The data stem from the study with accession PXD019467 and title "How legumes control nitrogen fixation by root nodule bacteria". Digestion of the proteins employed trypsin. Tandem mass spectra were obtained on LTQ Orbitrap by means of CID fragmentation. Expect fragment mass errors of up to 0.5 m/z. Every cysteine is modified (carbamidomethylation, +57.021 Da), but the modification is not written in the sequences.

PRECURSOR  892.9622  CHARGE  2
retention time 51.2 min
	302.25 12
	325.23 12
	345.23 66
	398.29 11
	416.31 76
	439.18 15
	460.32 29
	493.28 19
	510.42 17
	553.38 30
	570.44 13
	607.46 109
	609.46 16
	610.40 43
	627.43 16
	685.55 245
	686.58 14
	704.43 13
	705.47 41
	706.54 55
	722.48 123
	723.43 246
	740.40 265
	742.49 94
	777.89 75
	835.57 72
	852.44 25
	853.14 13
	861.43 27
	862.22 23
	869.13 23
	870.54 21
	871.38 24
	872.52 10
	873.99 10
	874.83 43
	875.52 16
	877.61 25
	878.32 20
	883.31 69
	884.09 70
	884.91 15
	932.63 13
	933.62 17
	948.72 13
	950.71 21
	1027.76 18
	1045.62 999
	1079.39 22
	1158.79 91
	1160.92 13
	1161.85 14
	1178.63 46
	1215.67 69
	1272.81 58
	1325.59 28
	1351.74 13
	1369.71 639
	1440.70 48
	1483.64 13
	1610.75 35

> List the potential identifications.
TEANPGGLPIEVFDGLR
Chance of being right: 0.99

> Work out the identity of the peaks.
y9 at 1045.62, y13 at 1369.71, b8 at 740.40, b8-17 at 723.43, y13^2 at 685.55, b8-18 at 722.48, y5 at 607.46, y14^2 at 742.49, y10 at 1158.79, b4 at 416.31, y15^2 at 777.89, y7 at 835.57, precursor-18^2 at 884.09, y11 at 1215.67, y3 at 345.23, y12 at 1272.81, y6 at 706.54, b14 at 1440.70, b12 at 1178.63, b7-17 at 610.40, b16 at 1610.75, b6-17 at 553.38, y4 at 460.32, b13 at 1325.59, b11 at 1079.39, b10 at 950.71

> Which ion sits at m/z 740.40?
The signal at m/z 740.40 corresponds to b8, namely the first 8 residues (TEANPGGL), charge 1+.

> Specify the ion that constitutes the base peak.
What appears at m/z 1045.62 is y9, namely the last 9 residues (PIEVFDGLR), charge 1+.

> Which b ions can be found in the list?
b4, b8, b10, b11, b12, b13, b14 and b16.

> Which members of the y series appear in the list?
y3, y4, y5, y6, y7, y9, y10, y11, y12, y13, y14 and y15.